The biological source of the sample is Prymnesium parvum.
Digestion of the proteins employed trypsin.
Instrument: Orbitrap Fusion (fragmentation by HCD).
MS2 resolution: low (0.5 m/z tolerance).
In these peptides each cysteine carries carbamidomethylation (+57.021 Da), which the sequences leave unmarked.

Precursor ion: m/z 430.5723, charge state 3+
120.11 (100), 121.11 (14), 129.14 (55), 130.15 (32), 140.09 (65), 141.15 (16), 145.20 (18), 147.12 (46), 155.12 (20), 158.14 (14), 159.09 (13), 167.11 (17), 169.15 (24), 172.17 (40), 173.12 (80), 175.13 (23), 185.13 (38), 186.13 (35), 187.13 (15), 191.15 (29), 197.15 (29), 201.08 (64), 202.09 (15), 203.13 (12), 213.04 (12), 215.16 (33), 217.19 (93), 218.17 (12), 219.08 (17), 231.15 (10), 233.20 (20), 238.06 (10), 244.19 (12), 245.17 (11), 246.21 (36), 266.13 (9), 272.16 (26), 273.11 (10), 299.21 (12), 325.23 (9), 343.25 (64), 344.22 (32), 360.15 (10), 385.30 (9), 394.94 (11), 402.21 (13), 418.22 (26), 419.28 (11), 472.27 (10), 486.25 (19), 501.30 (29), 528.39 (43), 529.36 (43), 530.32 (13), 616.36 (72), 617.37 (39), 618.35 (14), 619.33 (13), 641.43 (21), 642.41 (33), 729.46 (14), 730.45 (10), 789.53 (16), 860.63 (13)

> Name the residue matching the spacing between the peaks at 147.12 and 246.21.
They sit 99.09 apart, and that matches valine (V) (residue mass 99.07).

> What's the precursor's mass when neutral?
The calculation (m/z − 1.00728) × 3 returns 1288.695 Da.

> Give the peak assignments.
imm(F) = 120.11; y1-H2O = 129.14; y1 = 147.12; y3++ = 172.17; b2-H2O = 213.04; b2 = 231.15; y2 = 246.21; b6++ or y3-H2O = 325.23; y3 = 343.25; y7++ = 394.94; y5 = 528.39; y6 = 641.43

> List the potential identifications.
ETAEAFLGKPVK
Est. probability: 99%
Close rivals: -